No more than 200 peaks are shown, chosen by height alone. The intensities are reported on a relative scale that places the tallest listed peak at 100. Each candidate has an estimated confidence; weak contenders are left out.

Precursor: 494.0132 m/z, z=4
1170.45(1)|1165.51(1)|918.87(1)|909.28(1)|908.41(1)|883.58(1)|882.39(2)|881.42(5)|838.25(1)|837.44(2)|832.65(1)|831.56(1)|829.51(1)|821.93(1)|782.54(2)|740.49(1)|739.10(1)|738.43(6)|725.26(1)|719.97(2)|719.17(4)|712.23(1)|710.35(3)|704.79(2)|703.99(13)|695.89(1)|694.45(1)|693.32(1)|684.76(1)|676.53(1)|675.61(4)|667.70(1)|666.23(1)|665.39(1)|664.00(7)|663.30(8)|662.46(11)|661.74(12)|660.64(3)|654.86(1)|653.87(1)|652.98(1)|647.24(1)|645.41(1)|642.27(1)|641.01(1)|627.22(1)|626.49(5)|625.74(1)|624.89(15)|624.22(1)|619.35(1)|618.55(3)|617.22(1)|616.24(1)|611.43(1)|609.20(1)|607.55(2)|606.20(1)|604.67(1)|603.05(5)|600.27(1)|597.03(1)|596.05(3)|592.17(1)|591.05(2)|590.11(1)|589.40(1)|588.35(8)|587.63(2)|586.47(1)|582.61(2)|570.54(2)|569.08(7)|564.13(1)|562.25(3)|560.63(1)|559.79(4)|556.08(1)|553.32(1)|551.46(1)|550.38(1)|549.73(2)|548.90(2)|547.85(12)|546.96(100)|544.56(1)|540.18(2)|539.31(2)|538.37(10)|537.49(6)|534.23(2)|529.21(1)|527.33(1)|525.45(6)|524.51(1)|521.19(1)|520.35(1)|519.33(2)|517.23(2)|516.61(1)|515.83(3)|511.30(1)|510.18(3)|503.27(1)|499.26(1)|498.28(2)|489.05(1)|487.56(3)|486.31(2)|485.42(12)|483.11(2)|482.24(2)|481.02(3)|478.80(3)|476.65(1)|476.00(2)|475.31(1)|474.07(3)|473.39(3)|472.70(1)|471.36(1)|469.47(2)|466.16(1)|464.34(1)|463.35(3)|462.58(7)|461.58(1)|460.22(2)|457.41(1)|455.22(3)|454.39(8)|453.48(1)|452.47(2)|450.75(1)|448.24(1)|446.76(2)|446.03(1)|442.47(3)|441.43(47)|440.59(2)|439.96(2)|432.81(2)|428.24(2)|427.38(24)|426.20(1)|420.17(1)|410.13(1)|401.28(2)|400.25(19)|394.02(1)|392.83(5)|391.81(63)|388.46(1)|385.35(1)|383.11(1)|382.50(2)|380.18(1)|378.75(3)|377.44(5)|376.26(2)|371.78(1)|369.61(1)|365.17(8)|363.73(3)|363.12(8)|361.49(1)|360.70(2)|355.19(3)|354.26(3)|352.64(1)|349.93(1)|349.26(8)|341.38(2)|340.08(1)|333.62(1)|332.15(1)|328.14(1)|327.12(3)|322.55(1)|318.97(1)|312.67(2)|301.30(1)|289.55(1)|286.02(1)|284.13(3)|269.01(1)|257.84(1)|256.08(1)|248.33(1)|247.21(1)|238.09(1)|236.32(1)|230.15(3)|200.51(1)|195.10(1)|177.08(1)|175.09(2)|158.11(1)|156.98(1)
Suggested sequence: [TMT6plex]-WATHGVPSAVNSHPQR
Chance of being right: 99%
Lower-ranked matches: none close
Share of listed intensity explained: 43%; Backbone bonds with an ion: 9 of 15; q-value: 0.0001; Species: Homo sapiens; Stretches of unproven order: W1-T3, P7-A9, S12-H13, P14-Q15
Ions assigned:
y_10^2: 546.96
b_5^2: 391.81
b_6^2: 441.43
y_3: 400.25
y_12^2: 624.89
b_4^2: 363.12
b_3: 588.35
b_9^2: 569.08
y_6: 738.43
b_6: 881.42
b_11^2: 675.61
b_10^2: 618.55
b_6 iso1: 882.39
y_7: 837.44
y_1: 175.09
y_3 iso1: 401.28
b_3 iso1: 589.40
y_7 iso1: 838.25

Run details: The sample was prepared from Homo sapiens. enzyme=trypsin. MS instrument: Orbitrap Fusion | fragmentation: CID. Fragment masses are of low resolution, good to about 0.5 m/z.